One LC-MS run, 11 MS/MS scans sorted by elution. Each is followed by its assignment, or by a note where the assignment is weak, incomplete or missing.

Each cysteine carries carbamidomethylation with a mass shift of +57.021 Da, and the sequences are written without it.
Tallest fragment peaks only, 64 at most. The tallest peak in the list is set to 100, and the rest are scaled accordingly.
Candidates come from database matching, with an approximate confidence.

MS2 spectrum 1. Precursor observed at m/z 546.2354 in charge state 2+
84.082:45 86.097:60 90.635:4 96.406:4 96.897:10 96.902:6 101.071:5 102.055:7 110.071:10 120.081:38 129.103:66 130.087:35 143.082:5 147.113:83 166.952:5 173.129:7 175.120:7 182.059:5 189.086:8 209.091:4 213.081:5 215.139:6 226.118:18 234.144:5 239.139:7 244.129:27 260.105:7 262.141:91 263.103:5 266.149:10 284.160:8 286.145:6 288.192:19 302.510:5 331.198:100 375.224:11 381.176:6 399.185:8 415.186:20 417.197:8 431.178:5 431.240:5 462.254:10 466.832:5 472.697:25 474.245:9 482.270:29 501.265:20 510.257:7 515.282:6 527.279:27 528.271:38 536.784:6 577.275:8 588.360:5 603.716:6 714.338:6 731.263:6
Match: unknown
Observed mass: 1090.456 Da

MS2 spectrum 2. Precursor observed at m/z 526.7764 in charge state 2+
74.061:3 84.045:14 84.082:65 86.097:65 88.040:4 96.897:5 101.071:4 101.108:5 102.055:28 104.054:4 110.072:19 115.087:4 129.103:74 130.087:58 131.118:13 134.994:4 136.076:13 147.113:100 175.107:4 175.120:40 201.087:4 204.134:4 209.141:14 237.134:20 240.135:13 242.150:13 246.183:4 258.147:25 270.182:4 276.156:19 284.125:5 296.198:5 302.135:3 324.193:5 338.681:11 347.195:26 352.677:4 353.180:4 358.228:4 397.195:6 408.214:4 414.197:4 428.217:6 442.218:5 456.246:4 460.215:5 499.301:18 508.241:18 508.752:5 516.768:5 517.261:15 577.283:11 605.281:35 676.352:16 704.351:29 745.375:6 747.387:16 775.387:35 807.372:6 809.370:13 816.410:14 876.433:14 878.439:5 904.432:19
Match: unknown
Observed mass: 1051.538 Da

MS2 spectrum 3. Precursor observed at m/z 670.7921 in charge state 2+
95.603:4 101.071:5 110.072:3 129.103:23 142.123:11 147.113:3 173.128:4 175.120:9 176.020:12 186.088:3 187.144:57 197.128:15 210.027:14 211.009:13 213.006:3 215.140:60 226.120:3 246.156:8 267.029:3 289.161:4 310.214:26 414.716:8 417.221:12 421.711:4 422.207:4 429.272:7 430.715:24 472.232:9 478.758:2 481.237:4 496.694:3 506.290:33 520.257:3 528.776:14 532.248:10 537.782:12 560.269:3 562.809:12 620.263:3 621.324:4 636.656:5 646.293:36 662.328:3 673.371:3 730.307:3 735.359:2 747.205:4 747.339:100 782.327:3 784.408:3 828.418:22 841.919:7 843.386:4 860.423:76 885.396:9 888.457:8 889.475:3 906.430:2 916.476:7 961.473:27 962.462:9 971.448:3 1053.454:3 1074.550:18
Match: unknown
Observed mass: 1339.570 Da

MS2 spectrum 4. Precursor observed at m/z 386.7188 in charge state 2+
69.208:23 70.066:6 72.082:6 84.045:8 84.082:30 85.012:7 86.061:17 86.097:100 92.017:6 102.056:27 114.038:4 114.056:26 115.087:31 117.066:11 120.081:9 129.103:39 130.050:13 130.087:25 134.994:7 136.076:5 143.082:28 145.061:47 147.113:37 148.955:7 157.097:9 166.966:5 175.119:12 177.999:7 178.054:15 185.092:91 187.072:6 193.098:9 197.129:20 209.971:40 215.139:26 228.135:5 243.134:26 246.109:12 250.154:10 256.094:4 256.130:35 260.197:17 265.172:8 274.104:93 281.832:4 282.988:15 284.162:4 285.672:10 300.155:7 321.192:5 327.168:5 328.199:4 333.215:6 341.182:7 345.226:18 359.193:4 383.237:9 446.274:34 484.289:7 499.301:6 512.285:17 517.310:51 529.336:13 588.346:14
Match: [+42.0106]-AAAATGLR
Estimated confidence: moderate, 80%
Observed mass: 771.423 Da
Peak labels:
mz,ion
175.119,y1+
345.226,y3+
446.274,y4+
517.310,y5+
588.346,y6+
114.056,b1+
185.092,b2+
256.130,b3+
327.168,b4+
328.199,y3-NH3+
499.301,y5-H2O+
250.154,y5-H2O++
285.672,y6-H2O++
321.192,y7-H2O++
86.061,a1+
157.097,a2+
228.135,a3+
86.097,immonium L/I

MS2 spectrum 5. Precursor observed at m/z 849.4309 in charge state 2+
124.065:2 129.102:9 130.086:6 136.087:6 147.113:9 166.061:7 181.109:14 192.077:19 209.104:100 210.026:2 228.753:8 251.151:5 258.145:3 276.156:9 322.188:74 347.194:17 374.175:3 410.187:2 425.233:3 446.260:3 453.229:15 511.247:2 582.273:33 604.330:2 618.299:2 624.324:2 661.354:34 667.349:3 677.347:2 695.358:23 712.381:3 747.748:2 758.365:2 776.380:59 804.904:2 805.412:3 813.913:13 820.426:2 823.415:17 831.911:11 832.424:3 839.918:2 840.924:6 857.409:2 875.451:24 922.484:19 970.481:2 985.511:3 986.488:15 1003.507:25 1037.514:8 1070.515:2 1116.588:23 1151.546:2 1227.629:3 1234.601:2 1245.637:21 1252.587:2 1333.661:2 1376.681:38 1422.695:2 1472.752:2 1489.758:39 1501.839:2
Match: NSHRSLSGCPIAAAEK
Estimated confidence: very low, 30%
Observed mass: 1696.847 Da
Peak labels:
mz,ion
147.113,y1+
276.156,y2+
347.194,y3+
1003.507,y10+
1116.588,y11+
582.273,b5+
695.358,b6+
1422.695,b14+
776.380,b15++
129.102,y1-H2O+
130.086,y1-NH3+
258.145,y2-H2O+
677.347,b6-H2O+
1333.661,b13-H2O+
840.924,precursor-NH3++

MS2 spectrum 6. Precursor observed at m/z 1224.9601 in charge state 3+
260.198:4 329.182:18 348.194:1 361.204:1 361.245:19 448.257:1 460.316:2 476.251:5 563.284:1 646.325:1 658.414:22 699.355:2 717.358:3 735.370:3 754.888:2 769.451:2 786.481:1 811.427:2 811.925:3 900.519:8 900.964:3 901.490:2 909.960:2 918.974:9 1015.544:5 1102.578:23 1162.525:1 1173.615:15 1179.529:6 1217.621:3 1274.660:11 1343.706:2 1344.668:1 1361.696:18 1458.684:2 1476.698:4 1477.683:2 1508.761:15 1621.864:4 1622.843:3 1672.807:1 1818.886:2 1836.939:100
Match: unknown
Observed mass: 3671.858 Da

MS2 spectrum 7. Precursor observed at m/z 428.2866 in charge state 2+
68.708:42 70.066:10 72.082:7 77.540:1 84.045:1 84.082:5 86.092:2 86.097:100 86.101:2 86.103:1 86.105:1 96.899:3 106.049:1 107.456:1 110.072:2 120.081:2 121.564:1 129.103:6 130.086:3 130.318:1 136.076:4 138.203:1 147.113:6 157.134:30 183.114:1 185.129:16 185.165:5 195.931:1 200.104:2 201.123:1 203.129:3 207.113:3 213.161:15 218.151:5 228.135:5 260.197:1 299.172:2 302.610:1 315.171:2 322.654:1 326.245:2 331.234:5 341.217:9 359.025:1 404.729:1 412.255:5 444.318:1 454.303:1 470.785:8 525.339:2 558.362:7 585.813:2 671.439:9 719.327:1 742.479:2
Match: LAINLLAK
Estimated confidence: very high, 98%
Chemical formula: C40H74N10O10
Calculated monoisotopic mass: 854.5589 Da
Precursor mass error: -0.3 ppm
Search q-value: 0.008
Source protein: Epidermal growth factor receptor kinase substrate 8-like protein 2 (Eps8l2, Q99K30)
Species: Mus musculus
Observed mass: 854.559 Da
Peak labels:
mz,ion
147.113,y1+
218.151,y2+
331.234,y3+
444.318,y4+
558.362,y5+
671.439,y6+
742.479,y7+
185.129,b2+
412.255,b4+
525.339,b5+
129.103,y1-H2O+
130.086,y1-NH3+
201.123,y2-NH3+
157.134,a2+
228.135,internal-IN
299.172,internal-AIN
341.217,internal-INL
454.303,internal-INLL
84.082,immonium K-NH3
86.097,immonium L/I

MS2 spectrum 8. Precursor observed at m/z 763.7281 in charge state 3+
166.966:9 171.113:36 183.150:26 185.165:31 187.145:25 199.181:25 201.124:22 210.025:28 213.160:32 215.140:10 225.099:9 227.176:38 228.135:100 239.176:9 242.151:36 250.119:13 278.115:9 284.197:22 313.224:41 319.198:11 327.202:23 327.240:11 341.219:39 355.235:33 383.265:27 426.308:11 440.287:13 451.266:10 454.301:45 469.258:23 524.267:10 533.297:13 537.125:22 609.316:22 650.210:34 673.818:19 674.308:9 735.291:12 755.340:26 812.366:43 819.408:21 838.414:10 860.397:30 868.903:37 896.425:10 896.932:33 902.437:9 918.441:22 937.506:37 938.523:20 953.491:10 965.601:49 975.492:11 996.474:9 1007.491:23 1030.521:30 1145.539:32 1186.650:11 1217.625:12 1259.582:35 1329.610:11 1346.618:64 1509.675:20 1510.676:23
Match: no confident match
Observed mass: 2288.162 Da

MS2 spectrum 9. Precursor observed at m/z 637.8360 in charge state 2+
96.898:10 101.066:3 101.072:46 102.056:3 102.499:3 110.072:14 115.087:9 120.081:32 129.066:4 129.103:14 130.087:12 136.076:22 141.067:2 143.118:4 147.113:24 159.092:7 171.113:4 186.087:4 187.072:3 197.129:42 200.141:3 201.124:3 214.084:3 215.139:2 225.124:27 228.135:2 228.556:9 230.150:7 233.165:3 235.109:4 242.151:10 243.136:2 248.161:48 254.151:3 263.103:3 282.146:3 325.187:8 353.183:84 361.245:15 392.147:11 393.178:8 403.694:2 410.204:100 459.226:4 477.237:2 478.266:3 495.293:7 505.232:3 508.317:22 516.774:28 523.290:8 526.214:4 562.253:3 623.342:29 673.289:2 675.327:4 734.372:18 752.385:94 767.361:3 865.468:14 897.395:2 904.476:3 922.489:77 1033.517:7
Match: QGVLPQTDSTTK
Estimated confidence: very low, 35%
Observed mass: 1273.657 Da
Peak labels:
mz,ion
147.113,y1+
248.161,y2+
186.087,b2+
495.293,b5+
129.103,y1-H2O+
130.087,y1-NH3+
230.150,y2-H2O+
478.266,b5-NH3+
101.072,a1+

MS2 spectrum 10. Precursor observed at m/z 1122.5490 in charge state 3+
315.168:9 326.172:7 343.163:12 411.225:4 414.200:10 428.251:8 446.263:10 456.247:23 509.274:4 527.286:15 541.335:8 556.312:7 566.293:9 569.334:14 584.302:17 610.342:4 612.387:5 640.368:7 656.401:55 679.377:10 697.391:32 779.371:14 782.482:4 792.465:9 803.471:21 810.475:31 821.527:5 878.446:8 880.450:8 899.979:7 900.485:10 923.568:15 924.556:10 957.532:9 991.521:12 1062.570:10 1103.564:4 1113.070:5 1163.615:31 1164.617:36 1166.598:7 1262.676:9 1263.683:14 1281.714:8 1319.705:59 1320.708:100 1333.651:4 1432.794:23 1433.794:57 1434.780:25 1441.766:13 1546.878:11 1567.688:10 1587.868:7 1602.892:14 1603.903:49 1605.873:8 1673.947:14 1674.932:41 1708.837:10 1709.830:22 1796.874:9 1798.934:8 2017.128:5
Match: AREVCDNLGSFSSGSPFLCMDLTYITALLK
Estimated confidence: low, 60%
Observed mass: 3364.625 Da
Peak labels:
mz,ion
821.527,y7+
1281.714,y11+
1441.766,y12+
1798.934,y15+
899.979,y15++
1567.688,b15+
1263.683,y11-H2O+
900.485,y15++ isotope
Apparently also in the isolation window: LINGGIAGLIGVTCVFPIDLAK, 2+, precursor 1121.14. Ions: y4+ 446.263, y6+ 656.401, y7+ 803.471, y9+ 1062.570, y10+ 1163.615, y12+ 1319.705, y13+ 1432.794, y15+ 1602.892

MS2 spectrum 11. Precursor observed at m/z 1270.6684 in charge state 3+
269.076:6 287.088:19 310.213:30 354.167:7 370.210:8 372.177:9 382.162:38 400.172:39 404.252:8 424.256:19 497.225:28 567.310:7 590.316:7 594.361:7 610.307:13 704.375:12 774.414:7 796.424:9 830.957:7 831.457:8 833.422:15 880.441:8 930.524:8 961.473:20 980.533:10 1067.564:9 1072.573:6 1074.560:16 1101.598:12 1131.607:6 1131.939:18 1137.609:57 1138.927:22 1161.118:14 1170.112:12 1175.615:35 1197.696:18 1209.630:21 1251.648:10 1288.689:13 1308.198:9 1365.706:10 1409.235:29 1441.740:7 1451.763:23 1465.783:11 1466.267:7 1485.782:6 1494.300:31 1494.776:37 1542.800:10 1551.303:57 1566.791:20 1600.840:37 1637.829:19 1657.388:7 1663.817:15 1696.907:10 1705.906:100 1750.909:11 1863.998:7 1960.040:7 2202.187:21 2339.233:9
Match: no confident match
Observed mass: 3808.983 Da

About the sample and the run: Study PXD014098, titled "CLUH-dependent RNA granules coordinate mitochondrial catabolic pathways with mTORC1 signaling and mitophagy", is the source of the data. In terms of species, the sample is from Mus musculus. Experimental condition: material: primary hepatocytes; genotype: liver-specific Cluh knockout. The digest was prepared with trypsin. Fragmentation by HCD; spectra measured on Q Exactive.